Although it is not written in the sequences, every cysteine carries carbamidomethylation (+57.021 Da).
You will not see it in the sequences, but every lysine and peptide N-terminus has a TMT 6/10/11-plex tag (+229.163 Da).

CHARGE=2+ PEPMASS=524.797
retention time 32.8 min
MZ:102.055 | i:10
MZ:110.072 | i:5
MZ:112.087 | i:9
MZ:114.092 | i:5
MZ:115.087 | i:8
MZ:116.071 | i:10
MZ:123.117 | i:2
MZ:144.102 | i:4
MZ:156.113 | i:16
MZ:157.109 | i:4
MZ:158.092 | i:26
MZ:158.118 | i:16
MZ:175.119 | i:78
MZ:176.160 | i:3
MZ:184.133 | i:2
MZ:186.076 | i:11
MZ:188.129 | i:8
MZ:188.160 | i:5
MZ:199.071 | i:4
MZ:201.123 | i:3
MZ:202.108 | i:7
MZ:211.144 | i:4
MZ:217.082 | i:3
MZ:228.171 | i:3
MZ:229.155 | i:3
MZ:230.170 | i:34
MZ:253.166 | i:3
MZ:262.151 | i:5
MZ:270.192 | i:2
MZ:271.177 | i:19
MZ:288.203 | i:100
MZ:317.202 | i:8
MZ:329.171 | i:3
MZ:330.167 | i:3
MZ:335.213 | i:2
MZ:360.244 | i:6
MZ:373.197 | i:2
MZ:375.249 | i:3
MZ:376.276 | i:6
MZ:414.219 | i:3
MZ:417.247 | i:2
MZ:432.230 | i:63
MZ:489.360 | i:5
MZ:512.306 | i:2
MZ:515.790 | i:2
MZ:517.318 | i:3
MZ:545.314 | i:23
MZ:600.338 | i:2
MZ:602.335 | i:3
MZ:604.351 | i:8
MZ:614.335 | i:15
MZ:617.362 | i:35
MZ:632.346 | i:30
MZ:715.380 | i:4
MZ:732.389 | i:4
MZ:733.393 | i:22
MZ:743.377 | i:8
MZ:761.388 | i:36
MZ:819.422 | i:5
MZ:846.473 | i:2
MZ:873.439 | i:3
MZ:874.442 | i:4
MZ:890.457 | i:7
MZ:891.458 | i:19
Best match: SDLSELR [strong, 85%]; SDISELR [very weak, 15%]
Modified residues: only the fixed ones | Chemical formula: C41[13C]4H78N11[15N]O16 | Monoisotopic mass: 1047.5763 Da | Share of listed intensity explained: 74% | Bond coverage: 6 of 6 | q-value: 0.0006
Labelled peaks (first sequence):
  102.055 Imm-E
  112.087 Imm-R-NH3
  157.109 y1-H2O+
  158.092 y1-NH3+
  175.119 y1+
  199.071 int(SE-H2O)
  201.123 int(LS)
  217.082 int(SE)
  230.170 whole tag
  270.192 y2-H2O+
  271.177 y2-NH3+
  288.203 y2+
  317.202 b1+
  330.167 int(LSE)
  414.219 b2-H2O+
  417.247 y3+
  432.230 b2+
  515.790 p-H2O++
  517.318 a3+
  545.314 b3+
  600.338 y5-NH3+
  604.351 a4+
  614.335 b4-H2O+
  617.362 y5+
  632.346 b4+
  732.389 y6+
  733.393 a5+
  743.377 b5-H2O+
  761.388 b5+

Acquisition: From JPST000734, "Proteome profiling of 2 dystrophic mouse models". The origin of the sample is Mus musculus. Experimental condition: strain: C57BL/6 background; material: tibialis anterior muscle; health: mixed: healthy and Duchenne muscular dystrophy models; time: 16 weeks of age; multiplexed genotypes: wild type, mdx, mdx52 (3 mice each); fraction: IEF fraction 31. For digestion, trypsin was used. Spectra were recorded on Q Exactive using HCD fragmentation.